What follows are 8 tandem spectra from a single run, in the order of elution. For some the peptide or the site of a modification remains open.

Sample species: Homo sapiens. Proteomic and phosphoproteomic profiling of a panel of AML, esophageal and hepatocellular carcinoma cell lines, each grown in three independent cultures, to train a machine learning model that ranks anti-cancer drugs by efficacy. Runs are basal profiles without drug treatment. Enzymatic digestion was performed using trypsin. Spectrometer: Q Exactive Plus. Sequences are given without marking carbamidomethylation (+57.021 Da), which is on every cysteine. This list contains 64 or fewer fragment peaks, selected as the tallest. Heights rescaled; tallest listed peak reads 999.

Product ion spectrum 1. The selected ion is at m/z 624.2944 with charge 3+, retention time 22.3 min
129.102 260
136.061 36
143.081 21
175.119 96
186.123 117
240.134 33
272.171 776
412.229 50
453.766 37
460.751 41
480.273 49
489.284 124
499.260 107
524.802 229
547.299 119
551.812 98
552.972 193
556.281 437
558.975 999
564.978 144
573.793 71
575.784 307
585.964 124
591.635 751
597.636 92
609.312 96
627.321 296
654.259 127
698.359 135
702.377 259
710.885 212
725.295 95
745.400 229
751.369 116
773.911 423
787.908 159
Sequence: KGS[+79.9663]GKRPAAAAAAGSAS[+79.9663]PR (confident)
PTMs: phosphorylation on S3 and phosphorylation on S17
Bonds covered: 5 of 18
Matched peaks:
129.102 260 none
136.061 36 none
143.081 21 internal-AA
175.119 96 y1
186.123 117 b2
240.134 33 internal-PAA
272.171 776 y2
412.229 50 y4-H3PO4
453.766 37 b10-H3PO4^2
460.751 41 none
480.273 49 none
489.284 124 b11-H3PO4^2
499.260 107 y5-H3PO4
524.802 229 b12-H3PO4^2
547.299 119 none
551.812 98 none
552.972 193 none
556.281 437 y6-H3PO4
558.975 999 none
564.978 144 none
573.793 71 b12^2
575.784 307 none
585.964 124 none
591.635 751 prec-H3PO4^3
597.636 92 none
609.312 96 b13^2
627.321 296 y7-H3PO4
654.259 127 y6
698.359 135 y8-H3PO4
702.377 259 none
710.885 212 y16-H3PO4^2
725.295 95 y7
745.400 229 none
751.369 116 b17-H3PO4^2
773.911 423 none
787.908 159 none

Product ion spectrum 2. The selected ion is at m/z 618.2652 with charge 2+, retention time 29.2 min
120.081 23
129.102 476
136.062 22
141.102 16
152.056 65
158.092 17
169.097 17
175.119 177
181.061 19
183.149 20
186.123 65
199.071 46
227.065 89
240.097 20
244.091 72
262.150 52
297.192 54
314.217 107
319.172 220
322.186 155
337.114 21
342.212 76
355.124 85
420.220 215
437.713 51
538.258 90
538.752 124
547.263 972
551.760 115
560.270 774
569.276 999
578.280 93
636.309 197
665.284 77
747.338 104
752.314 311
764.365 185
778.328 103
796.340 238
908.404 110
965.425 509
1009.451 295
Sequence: KGGVSCGTS[+79.9663]FR (tentative); KGGVS[+79.9663]CGTSFR (tentative)
Localization is not certain.
Matched peaks (top candidate):
120.081 23 immonium F
129.102 476 none
136.062 22 none
141.102 16 none
152.056 65 none
158.092 17 y1-NH3
169.097 17 b2-NH3
175.119 177 y1
181.061 19 none
183.149 20 none
186.123 65 b2
199.071 46 none
227.065 89 none
240.097 20 none
244.091 72 none
262.150 52 none
297.192 54 none
314.217 107 a4
319.172 220 none
322.186 155 y2
337.114 21 none
342.212 76 b4
355.124 85 none
420.220 215 none
437.713 51 none
538.258 90 none
538.752 124 none
547.263 972 none
551.760 115 none
560.270 774 none
569.276 999 prec-H3PO4^2
578.280 93 none
636.309 197 none
665.284 77 none
747.338 104 b8
752.314 311 none
764.365 185 none
778.328 103 none
796.340 238 y7-H3PO4
908.404 110 none
965.425 509 none
1009.451 295 y10-H3PO4

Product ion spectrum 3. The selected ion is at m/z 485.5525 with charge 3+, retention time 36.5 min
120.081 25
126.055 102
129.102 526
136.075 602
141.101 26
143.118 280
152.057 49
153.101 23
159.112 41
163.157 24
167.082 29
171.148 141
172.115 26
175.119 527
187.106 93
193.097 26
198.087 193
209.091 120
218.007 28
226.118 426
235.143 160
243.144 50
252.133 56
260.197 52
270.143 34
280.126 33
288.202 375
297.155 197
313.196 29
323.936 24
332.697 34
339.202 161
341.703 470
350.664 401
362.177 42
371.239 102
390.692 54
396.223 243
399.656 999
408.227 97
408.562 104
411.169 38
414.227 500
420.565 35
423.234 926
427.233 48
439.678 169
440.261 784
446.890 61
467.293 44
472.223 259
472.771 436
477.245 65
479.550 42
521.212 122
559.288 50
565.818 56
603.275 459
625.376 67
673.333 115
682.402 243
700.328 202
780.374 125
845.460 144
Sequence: QSVVYGGKS[+79.9663]T[+79.9663]IR (confident)
PTMs: phosphorylation on S9 and phosphorylation on T10
Bonds covered: 5 of 11
Matched peaks:
120.081 25 none
126.055 102 none
129.102 526 none
136.075 602 immonium Y
141.101 26 none
143.118 280 none
152.057 49 none
153.101 23 none
159.112 41 none
163.157 24 none
167.082 29 none
171.148 141 none
172.115 26 none
175.119 527 y1
187.106 93 none
193.097 26 none
198.087 193 b2-H2O
209.091 120 none
218.007 28 none
226.118 426 none
235.143 160 none
243.144 50 internal-GGK
252.133 56 none
260.197 52 none
270.143 34 none
280.126 33 none
288.202 375 y2
297.155 197 b3-H2O
313.196 29 none
323.936 24 none
332.697 34 none
339.202 161 none
341.703 470 none
350.664 401 none
362.177 42 y6-H3PO4^2
371.239 102 y3-H3PO4
390.692 54 y7-H3PO4^2
396.223 243 b4-H2O
399.656 999 none
408.227 97 none
408.562 104 none
411.169 38 y6^2
414.227 500 none
420.565 35 none
423.234 926 none
427.233 48 none
439.678 169 y7^2
440.261 784 none
446.890 61 none
467.293 44 none
472.223 259 y8-H3PO4^2
472.771 436 none
477.245 65 none
479.550 42 prec-H2O^3
521.212 122 y8^2
559.288 50 b5-H2O
565.818 56 none
603.275 459 none
625.376 67 none
673.333 115 b7-H2O
682.402 243 none
700.328 202 none
780.374 125 y7-H3PO4
845.460 144 none

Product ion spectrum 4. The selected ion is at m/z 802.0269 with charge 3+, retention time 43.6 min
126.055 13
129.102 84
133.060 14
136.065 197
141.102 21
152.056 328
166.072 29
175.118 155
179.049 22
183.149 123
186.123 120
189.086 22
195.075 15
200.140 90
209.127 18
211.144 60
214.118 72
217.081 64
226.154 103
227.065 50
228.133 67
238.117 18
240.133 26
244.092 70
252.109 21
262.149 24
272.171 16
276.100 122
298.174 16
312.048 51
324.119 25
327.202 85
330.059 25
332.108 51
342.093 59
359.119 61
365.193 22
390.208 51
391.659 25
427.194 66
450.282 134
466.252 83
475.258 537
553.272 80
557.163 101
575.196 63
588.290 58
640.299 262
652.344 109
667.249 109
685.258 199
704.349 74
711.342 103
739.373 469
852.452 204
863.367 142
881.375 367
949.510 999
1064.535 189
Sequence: KPTY[+79.9663]DPVSEDQDPLSSDFKR (fairly confident)
PTMs: phosphorylation on Y4
Bonds covered: 12 of 19
Matched peaks:
126.055 13 none
129.102 84 none
133.060 14 none
136.065 197 none
141.102 21 none
152.056 328 none
166.072 29 none
175.118 155 y1
179.049 22 none
183.149 123 internal-PL-CO
186.123 120 none
189.086 22 internal-SE-CO
195.075 15 none
200.140 90 none
209.127 18 b2-NH3
211.144 60 internal-PL
214.118 72 none
217.081 64 internal-SE
226.154 103 b2
227.065 50 none
228.133 67 none
238.117 18 none
240.133 26 none
244.092 70 internal-DQ
252.109 21 none
262.149 24 none
272.171 16 none
276.100 122 none
298.174 16 internal-PLS
312.048 51 none
324.119 25 none
327.202 85 b3
330.059 25 none
332.108 51 internal-SED
342.093 59 none
359.119 61 internal-DQD
365.193 22 none
390.208 51 none
391.659 25 b6^2
427.194 66 none
450.282 134 y3
466.252 83 y8-H2O^2
475.258 537 y8^2
553.272 80 none
557.163 101 internal-PTY[+79.9663]D
575.196 63 none
588.290 58 y10-NH3^2
640.299 262 none
652.344 109 y5
667.249 109 b5-H2O
685.258 199 b5
704.349 74 none
711.342 103 none
739.373 469 y6
852.452 204 y7
863.367 142 b7-H2O
881.375 367 b7
949.510 999 y8
1064.535 189 y9

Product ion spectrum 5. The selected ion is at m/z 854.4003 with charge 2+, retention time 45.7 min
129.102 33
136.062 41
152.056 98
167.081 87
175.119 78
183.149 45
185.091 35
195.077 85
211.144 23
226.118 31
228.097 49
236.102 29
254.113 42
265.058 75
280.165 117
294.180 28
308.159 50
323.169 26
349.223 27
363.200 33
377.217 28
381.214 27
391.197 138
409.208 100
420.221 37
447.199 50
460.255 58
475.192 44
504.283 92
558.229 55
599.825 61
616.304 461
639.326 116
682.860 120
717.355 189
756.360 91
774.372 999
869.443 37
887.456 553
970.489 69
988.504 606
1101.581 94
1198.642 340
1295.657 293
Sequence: ASSPS[+79.9663]PLTIGTPESQR (fairly confident); ASS[+79.9663]PSPLTIGTPESQR (doubtful)
Localization is not certain.
PTMs: phosphorylation on S5
Bonds covered: 8 of 15
Matched peaks (top candidate):
129.102 33 none
136.062 41 none
152.056 98 none
167.081 87 internal-SP-H2O
175.119 78 y1
183.149 45 internal-PL-CO
185.091 35 internal-SP
195.077 85 none
211.144 23 internal-PL
226.118 31 none
228.097 49 b3-H2O
236.102 29 none
254.113 42 none
265.058 75 internal-PS[+79.9663]
280.165 117 none
294.180 28 none
308.159 50 none
323.169 26 none
349.223 27 none
363.200 33 none
377.217 28 none
381.214 27 none
391.197 138 none
409.208 100 none
420.221 37 none
447.199 50 none
460.255 58 none
475.192 44 internal-PS[+79.9663]PL
504.283 92 none
558.229 55 none
599.825 61 y11^2
616.304 461 y5
639.326 116 none
682.860 120 y13-H3PO4^2
717.355 189 y6
756.360 91 y7-H2O
774.372 999 y7
869.443 37 y8-H2O
887.456 553 y8
970.489 69 y9-H2O
988.504 606 y9
1101.581 94 y10
1198.642 340 y11
1295.657 293 none

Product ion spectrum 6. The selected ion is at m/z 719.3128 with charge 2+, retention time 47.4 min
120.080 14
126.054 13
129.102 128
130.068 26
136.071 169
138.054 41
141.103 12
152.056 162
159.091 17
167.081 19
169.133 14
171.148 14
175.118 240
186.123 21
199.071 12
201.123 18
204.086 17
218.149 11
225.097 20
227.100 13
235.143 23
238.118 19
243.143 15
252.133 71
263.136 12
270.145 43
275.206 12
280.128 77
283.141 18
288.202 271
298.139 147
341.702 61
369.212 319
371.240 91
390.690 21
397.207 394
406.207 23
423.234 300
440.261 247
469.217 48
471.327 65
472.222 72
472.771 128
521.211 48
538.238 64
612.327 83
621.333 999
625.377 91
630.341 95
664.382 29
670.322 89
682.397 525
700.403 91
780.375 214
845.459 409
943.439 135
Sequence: [-17.0265]-QSVVYGGKS[+79.9663]T[+79.9663]IR (confident)
PTMs: cyclisation to pyroglutamate on the N-terminus, phosphorylation on S9 and phosphorylation on T10
Bonds covered: 6 of 11
Matched peaks:
120.080 14 none
126.054 13 none
129.102 128 none
130.068 26 none
136.071 169 none
138.054 41 none
141.103 12 none
152.056 162 none
159.091 17 none
167.081 19 none
169.133 14 none
171.148 14 none
175.118 240 y1
186.123 21 none
199.071 12 b2
201.123 18 none
204.086 17 none
218.149 11 none
225.097 20 none
227.100 13 none
235.143 23 none
238.118 19 none
243.143 15 internal-GGK
252.133 71 none
263.136 12 none
270.145 43 a3
275.206 12 none
280.128 77 b3-H2O
283.141 18 none
288.202 271 y2
298.139 147 b3
341.702 61 none
369.212 319 a4
371.240 91 y3-H3PO4
390.690 21 y7-H3PO4^2
397.207 394 b4
406.207 23 internal-YGGK
423.234 300 none
440.261 247 none
469.217 48 y3
471.327 65 none
472.222 72 y8-H3PO4^2
472.771 128 none
521.211 48 y8^2
538.238 64 y4-H3PO4
612.327 83 none
621.333 999 none
625.377 91 none
630.341 95 none
664.382 29 none
670.322 89 prec-H3PO4^2
682.397 525 none
700.403 91 none
780.375 214 y7-H3PO4
845.459 409 none
943.439 135 y8-H3PO4

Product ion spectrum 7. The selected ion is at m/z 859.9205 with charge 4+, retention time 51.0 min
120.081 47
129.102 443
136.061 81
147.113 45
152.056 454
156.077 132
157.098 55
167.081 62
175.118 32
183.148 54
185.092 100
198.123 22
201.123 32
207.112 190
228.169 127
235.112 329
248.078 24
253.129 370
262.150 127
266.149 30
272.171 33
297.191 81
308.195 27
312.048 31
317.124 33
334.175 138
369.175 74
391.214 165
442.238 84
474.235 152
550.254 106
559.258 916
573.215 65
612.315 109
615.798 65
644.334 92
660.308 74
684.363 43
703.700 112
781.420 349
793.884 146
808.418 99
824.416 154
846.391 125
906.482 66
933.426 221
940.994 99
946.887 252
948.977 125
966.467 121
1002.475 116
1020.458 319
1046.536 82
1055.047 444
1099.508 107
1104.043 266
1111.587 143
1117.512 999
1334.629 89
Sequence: SFVKPPSLANLDKVNSNS[+79.9663]LDLPSSSDTTHASK (tentative); SFVKPPS[+79.9663]LANLDKVNSNSLDLPSSSDTTHASK (doubtful); SFVKPPSLANLDKVNS[+79.9663]NSLDLPSSSDTTHASK (doubtful)
Localization is not certain.
Matched peaks (top candidate):
120.081 47 immonium F
129.102 443 y1-H2O
136.061 81 none
147.113 45 y1
152.056 454 none
156.077 132 none
157.098 55 internal-PS-CO
167.081 62 internal-PS-H2O
175.118 32 none
183.148 54 none
185.092 100 internal-PS
198.123 22 none
201.123 32 internal-SL
207.112 190 a2
228.169 127 internal-VK
235.112 329 b2
248.078 24 none
253.129 370 none
262.150 127 none
266.149 30 none
272.171 33 none
297.191 81 none
308.195 27 none
312.048 31 none
317.124 33 none
334.175 138 b3
369.175 74 none
391.214 165 none
442.238 84 y4
474.235 152 none
550.254 106 y11-H2O^2
559.258 916 y11^2
573.215 65 none
612.315 109 none
615.798 65 y12^2
644.334 92 y6
660.308 74 none
684.363 43 none
703.700 112 none
781.420 349 none
793.884 146 none
808.418 99 none
824.416 154 none
846.391 125 y8
906.482 66 b17^2
933.426 221 y9
940.994 99 b18-H3PO4^2
946.887 252 none
948.977 125 none
966.467 121 none
1002.475 116 none
1020.458 319 y10
1046.536 82 b19^2
1055.047 444 b20-H3PO4^2
1099.508 107 y11-H2O
1104.043 266 b20^2
1111.587 143 b21-H3PO4^2
1117.512 999 y11
1334.629 89 none

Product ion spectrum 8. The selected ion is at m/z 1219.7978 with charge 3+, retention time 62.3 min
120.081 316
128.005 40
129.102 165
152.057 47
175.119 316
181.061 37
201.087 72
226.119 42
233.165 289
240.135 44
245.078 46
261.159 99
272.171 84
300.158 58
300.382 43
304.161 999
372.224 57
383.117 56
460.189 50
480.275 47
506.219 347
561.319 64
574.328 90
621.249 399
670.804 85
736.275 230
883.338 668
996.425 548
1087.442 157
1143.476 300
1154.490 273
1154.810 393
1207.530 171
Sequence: LFEDDDS[+79.9663]NEKLFDEEEDS[+79.9663]SEKLFDDSDER (tentative); LFEDDDS[+79.9663]NEKLFDEEEDSS[+79.9663]EKLFDDSDER (doubtful); LFEDDDSNEKLFDEEEDS[+79.9663]S[+79.9663]EKLFDDSDER (doubtful)
Localization is not certain.
Matched peaks (top candidate):
120.081 316 immonium F
128.005 40 none
129.102 165 none
152.057 47 none
175.119 316 y1
181.061 37 none
201.087 72 none
226.119 42 none
233.165 289 a2
240.135 44 none
245.078 46 internal-ED
261.159 99 b2
272.171 84 none
300.158 58 none
300.382 43 none
304.161 999 y2
372.224 57 none
383.117 56 none
460.189 50 none
480.275 47 none
506.219 347 y4
561.319 64 none
574.328 90 none
621.249 399 y5
670.804 85 y11^2
736.275 230 y6
883.338 668 y7
996.425 548 y8
1087.442 157 y18-H3PO4^2
1143.476 300 none
1154.490 273 none
1154.810 393 none
1207.530 171 none